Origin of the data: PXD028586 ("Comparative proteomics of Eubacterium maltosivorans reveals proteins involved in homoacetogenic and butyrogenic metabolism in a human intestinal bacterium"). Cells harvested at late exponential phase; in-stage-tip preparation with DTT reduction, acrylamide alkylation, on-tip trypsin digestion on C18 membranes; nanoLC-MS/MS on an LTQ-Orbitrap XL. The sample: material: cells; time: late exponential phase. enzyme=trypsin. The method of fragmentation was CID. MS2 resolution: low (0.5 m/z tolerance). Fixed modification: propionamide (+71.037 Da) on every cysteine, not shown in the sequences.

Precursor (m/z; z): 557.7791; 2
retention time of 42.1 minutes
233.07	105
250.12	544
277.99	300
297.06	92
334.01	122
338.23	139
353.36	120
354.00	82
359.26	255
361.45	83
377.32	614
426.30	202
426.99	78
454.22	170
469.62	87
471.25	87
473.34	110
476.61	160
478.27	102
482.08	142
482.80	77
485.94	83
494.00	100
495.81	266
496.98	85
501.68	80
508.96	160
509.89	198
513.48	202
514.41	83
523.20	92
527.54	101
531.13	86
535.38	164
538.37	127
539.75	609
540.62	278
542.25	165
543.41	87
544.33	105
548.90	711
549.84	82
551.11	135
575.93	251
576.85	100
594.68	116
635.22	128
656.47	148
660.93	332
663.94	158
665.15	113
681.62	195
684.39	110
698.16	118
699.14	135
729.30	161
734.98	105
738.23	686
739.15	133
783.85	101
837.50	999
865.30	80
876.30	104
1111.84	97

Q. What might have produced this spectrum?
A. {"NYVGTEIYR": 0.98}

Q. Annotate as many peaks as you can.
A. 250.12 is a2, 277.99 is b2, 338.23 is y2, 359.26 is b3-H2O, 377.32 is b3, 535.38 is b5, 548.90 is precursor-H2O++, 738.23 is y6, 739.15 is y6 M+1, 837.50 is y7

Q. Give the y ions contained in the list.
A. y2, y6 and y7.